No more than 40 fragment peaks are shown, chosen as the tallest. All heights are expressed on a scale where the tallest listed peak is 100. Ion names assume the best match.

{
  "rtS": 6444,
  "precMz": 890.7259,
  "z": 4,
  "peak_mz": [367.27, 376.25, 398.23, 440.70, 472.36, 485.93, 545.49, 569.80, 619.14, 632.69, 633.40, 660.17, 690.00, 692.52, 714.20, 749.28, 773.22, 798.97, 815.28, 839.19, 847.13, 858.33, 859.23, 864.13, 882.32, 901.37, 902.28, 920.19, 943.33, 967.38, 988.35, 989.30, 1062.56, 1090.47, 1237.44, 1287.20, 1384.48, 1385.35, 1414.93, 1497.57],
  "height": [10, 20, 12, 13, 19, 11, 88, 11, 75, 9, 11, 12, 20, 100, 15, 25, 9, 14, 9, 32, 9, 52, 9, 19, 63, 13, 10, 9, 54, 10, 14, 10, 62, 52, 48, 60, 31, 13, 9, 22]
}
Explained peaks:
376.25 y1
367.27 y2 2+
440.70 y3 2+
633.40 y6 2+
690.00 y7 2+
798.97 y9 2+
920.19 y11 2+
858.33 y17 3+
967.38 y20 3+
660.17 b4
773.22 b5
901.37 b6
988.35 b7
398.23 b2-H2O
989.30 b7 M+1
Suggested sequence: [TMT6plex]-VSMILQSPAFC[Carbamidomethyl]EELESMIQEQFK[TMT6plex]K[TMT6plex], 0.99
Modifications: a TMT 6/10/11-plex tag on the N-terminus, carbamidomethylation on C11, a TMT 6/10/11-plex tag on K23 and a TMT 6/10/11-plex tag on K24 | Share of listed intensity explained: 21% | Neutral mass: 3558.874 Da

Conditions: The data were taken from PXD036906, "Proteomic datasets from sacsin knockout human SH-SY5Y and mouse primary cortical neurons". The sample was taken from Mus musculus. The digest was prepared with trypsin. Fragmentation by CID. Fragment m/z values are accurate only to about 0.5.